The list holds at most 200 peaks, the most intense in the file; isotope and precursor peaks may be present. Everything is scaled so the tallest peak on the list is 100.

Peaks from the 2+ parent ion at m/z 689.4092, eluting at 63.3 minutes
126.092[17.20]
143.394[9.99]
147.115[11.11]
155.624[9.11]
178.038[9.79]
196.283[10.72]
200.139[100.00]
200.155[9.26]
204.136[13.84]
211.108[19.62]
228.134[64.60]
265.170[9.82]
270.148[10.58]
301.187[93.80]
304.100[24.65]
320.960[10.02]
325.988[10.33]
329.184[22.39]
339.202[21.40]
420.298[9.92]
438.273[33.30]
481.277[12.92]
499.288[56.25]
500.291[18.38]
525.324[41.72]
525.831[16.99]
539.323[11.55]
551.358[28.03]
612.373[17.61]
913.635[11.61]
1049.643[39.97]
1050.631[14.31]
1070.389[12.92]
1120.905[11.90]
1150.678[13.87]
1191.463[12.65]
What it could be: {"NITPAK[Acetyl]VIPTPGK": "near certain"}
Chemical formula: C63H108N16O18
Calculated mass: 1376.8028 Da
Intensity explained: 79%
From protein: Nucleolin (Ncl, P09405)
Protein positions: 97-109
Neutral mass: 1376.804 Da
Residues the ladder does not order: N1-I2, P4-V7, P9-T10
Interpreted peaks: 126.092 -> imm(K(ac)-NH3), 147.115 -> y1, 200.139 -> a2, 204.136 -> y2, 211.108 -> b2-NH3, 228.134 -> b2, 270.148 -> int(TPA), 301.187 -> y3, 329.184 -> b3, 339.202 -> int(PAK[Acetyl]), 438.273 -> int(PAK[Acetyl]V), 481.277 -> y5-H2O, 499.288 -> y5, 500.291 -> y5 13C, 525.324 -> y10^2, 525.831 -> y10^2 13C, 539.323 -> b10^2, 551.358 -> int(PAK[Acetyl]VI), 612.373 -> y6, 1049.643 -> y10, 1150.678 -> y11

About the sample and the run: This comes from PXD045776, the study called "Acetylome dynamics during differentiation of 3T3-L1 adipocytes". Source species: Mus musculus. Sample conditions: strain: 3T3-L1; material: differentiating adipocyte cells; extract: acetyl-lysine peptide immunoaffinity enrichment. The sample was digested using trypsin. Instrument of acquisition: Q Exactive HF.